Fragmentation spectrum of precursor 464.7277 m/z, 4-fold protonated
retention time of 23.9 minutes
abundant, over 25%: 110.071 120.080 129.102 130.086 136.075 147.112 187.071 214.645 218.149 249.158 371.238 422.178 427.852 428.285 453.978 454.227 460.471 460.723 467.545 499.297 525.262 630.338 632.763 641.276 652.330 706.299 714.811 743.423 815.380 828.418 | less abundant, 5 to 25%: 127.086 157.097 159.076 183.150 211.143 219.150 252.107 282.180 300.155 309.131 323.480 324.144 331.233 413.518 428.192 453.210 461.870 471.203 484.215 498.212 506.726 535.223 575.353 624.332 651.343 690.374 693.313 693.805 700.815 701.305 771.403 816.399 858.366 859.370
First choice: HNGPEHWHK(carb)DFPIAK
Confidence: probable
PTMs: carbamylation on K9
Mass error: -5.2 ppm
Matched intensity: 54%
Cleavages seen: 11 of 14
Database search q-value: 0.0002
Protein: Carbonic anhydrase 2 (CA2, P00918)
Observed mass: 1854.882 Da
Ions assigned: 147.112 [y1 +K], 218.149 [y2 +A], 331.233 [y3 +I], 428.285 [y4 +P], 214.645 [y4^2+], 575.353 [y5 +F], 690.374 [y6 +D], 252.107 [b2 +HN], 309.131 [b3 +G], 535.223 [b5 +PE], 858.366 [b7 +HW], 498.212 [b8^2+ +H], 641.276 [b10^2+ +K(carb)D], 427.852 [b10^3+], 714.811 [b11^2+ +F], 129.102 [y1-H2O], 130.086 [y1-NH3], 652.330 [y10-H2O^2+], 632.763 [b10-NH3^2+], 706.299 [b11-NH3^2+], 460.471 [parent-NH3^4+], 183.150 [int. PI-CO], 211.143 [int. PI], 282.180 [int. PIA], 324.144 [int. HW], 110.071 [H immonium], 120.080 [F immonium], 219.150 [y2 M+1], 460.723 [parent-NH3^4+ M+1], 859.370 [b7 M+1]

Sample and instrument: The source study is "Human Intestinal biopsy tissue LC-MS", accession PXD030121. The sample was taken from Homo sapiens. Sample conditions: material: colon biopsy tissue; clinical group: severe ulcerative colitis; treatment: none (no infliximab history). Proteins were cut into peptides with trypsin. MS2 spectra: HCD, acquired on Orbitrap Exploris 480.